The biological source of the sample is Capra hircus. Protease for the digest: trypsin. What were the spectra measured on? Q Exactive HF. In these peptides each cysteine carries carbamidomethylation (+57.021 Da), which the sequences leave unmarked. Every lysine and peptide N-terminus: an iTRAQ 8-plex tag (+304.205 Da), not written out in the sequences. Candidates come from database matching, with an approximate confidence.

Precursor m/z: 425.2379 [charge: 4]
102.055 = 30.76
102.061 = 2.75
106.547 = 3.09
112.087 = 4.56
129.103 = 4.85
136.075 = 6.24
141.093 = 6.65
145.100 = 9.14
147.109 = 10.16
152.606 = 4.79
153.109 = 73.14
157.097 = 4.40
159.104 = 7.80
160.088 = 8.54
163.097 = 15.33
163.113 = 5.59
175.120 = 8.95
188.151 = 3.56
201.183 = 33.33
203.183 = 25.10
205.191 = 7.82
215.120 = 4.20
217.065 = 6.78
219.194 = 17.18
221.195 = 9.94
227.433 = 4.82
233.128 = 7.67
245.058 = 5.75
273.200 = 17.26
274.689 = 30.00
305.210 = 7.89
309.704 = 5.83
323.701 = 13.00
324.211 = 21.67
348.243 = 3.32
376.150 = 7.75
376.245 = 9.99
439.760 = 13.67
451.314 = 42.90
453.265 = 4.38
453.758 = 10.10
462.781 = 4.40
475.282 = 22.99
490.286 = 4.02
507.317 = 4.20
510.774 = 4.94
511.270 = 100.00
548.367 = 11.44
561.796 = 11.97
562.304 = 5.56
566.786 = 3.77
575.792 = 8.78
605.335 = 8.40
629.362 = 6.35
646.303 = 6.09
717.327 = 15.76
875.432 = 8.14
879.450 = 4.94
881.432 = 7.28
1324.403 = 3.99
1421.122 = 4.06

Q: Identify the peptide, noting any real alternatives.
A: ANRPYDEPK (prob. 99%)

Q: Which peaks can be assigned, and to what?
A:
102.055  imm E
112.087  imm R-NH3
136.075  imm Y
274.689  y2++
305.210  cleaved tag
323.701  b3++
376.150  internal PYD
376.245  b1
451.314  y1
453.758  b5++
490.286  b2
511.270  b6++
548.367  y2
566.786  b7-H2O++
575.792  b7++
629.362  b3-NH3

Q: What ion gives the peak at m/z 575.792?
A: The peak at m/z 575.792 is the ion b7++, which here means the first 7 residues (ANRPYDE), charge 2+.

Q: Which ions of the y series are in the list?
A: y1 and y2.